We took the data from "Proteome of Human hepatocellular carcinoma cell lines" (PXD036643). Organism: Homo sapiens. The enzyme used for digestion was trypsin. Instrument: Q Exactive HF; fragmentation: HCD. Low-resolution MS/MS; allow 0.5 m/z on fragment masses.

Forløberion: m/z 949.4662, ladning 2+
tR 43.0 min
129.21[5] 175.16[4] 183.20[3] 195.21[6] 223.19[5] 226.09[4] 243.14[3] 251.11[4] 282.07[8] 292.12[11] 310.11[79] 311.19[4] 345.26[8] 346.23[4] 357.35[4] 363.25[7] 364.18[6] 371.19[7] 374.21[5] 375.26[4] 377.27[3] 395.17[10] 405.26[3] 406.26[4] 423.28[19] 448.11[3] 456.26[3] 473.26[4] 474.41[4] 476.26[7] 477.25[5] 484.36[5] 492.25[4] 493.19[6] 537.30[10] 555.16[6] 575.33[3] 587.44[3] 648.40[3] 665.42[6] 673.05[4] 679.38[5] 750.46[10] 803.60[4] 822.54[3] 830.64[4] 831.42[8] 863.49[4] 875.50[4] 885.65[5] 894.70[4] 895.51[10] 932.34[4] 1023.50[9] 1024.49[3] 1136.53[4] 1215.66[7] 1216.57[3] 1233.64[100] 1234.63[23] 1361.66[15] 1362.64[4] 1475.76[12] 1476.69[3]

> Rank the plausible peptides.
DGHLNKPIC(cam)IAWSSSGR
ID confidence: confident, 99%

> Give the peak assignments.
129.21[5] [?] 175.16[4] [y1] 183.20[3] [?] 195.21[6] [?] 223.19[5] [?] 226.09[4] [?] 243.14[3] [?] 251.11[4] [?] 282.07[8] [a3] 292.12[11] [b3-H2O] 310.11[79] [b3] 311.19[4] [?] 345.26[8] [?] 346.23[4] [?] 357.35[4] [?] 363.25[7] [?] 364.18[6] [?] 371.19[7] [?] 374.21[5] [?] 375.26[4] [?] 377.27[3] [?] 395.17[10] [a4] 405.26[3] [b4-H2O] 406.26[4] [y4] 423.28[19] [b4] 448.11[3] [?] 456.26[3] [?] 473.26[4] [?] 474.41[4] [?] 476.26[7] [y5-NH3] 477.25[5] [?] 484.36[5] [?] 492.25[4] [?] 493.19[6] [y5] 537.30[10] [b5] 555.16[6] [?] 575.33[3] [?] 587.44[3] [?] 648.40[3] [b6-NH3] 665.42[6] [b6] 673.05[4] [?] 679.38[5] [y6] 750.46[10] [y7] 803.60[4] [?] 822.54[3] [?] 830.64[4] [?] 831.42[8] [?] 863.49[4] [?] 875.50[4] [b8] 885.65[5] [?] 894.70[4] [?] 895.51[10] [?] 932.34[4] [?] 1023.50[9] [y9] 1024.49[3] [y9 iso1] 1136.53[4] [y10] 1215.66[7] [y11-H2O] 1216.57[3] [?] 1233.64[100] [y11] 1234.63[23] [y11 iso1] 1361.66[15] [y12] 1362.64[4] [y12 iso1] 1475.76[12] [y13] 1476.69[3] [y13 iso1]

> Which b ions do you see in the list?
b3, b4, b5, b6 and b8.